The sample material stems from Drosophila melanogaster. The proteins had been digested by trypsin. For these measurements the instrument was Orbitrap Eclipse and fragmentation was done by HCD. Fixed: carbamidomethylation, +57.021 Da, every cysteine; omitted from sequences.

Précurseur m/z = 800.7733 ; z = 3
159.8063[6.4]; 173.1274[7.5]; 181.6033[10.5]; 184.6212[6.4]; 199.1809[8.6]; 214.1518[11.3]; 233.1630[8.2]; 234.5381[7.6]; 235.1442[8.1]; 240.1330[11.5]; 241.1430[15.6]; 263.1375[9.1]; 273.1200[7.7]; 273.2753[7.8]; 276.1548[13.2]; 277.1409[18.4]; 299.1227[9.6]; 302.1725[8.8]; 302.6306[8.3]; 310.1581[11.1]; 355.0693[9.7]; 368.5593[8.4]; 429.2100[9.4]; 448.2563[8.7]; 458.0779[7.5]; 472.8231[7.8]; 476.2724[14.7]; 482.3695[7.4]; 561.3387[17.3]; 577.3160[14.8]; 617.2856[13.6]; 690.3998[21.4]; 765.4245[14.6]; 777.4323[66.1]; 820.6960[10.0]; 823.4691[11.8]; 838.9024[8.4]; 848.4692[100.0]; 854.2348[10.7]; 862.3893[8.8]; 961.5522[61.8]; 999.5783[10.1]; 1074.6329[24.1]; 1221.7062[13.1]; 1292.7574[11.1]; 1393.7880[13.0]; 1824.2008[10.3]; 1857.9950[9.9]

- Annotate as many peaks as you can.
  - 235.1442: VY-28 internal
- 263.1375: VY internal
- 276.1548: y2
- 302.1725: SLT internal
- 429.2100: NTNV internal
- 448.2563: KTAF internal
- 476.2724: y4
- 577.3160: y5
- 617.2856: b6
- 690.3998: y6
- 777.4323: y7
- 848.4692: y8
- 862.3893: b8-17
- 961.5522: y9
- 1074.6329: y10
- 1221.7062: y11
- 1393.7880: y13

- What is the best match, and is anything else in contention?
    STNTNVYVKTAFLIASLTSIEK: 0.99

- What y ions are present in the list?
  y2, y4, y5, y6, y7, y8, y9, y10, y11 and y13.

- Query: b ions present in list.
  b6.